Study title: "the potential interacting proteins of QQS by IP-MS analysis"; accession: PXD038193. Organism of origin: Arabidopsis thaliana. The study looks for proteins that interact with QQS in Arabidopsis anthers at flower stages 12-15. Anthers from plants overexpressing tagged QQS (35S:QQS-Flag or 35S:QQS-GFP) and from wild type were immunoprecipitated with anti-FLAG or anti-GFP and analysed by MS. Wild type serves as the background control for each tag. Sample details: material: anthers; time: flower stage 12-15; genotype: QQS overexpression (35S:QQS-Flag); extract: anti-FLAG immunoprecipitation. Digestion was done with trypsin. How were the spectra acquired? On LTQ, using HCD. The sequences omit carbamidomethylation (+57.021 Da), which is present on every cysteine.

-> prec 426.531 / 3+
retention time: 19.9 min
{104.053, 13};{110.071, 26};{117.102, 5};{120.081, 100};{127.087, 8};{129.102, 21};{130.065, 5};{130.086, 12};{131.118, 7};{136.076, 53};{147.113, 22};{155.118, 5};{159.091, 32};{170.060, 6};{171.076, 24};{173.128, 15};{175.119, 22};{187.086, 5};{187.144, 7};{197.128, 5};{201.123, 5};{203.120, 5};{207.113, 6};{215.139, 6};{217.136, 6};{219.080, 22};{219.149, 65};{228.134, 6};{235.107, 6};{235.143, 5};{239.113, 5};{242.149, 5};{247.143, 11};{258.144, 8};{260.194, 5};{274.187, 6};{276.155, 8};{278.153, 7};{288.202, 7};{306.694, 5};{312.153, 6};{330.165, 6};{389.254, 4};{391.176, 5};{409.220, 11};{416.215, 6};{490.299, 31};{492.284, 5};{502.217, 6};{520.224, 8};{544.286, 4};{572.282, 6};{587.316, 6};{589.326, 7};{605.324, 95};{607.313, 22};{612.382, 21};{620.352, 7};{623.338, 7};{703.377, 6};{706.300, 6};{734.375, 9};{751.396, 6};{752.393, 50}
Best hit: HTLGYWEDEK
Estimated probability: 99%
PTMs: none; Matched intensity: 25%; Bonds covered: 6 of 9; Protein's organism: Arabidopsis thaliana; Observed mass: 1276.571 Da; Order taken from the database: H1-T2, L3-G4, E7-D8
Peaks accounted for: 147.113: y1 | 276.155: y2 | 520.224: y4 | 706.300: y5 | 239.113: b2 | 409.220: b4 | 572.282: b5 | 129.102: y1-H2O | 130.086: y1-NH3 | 258.144: y2-H2O | 187.086: y3-H2O++ | 502.217: y4-H2O | 544.286: a5 | 110.071: immonium H | 136.076: immonium Y | 159.091: immonium W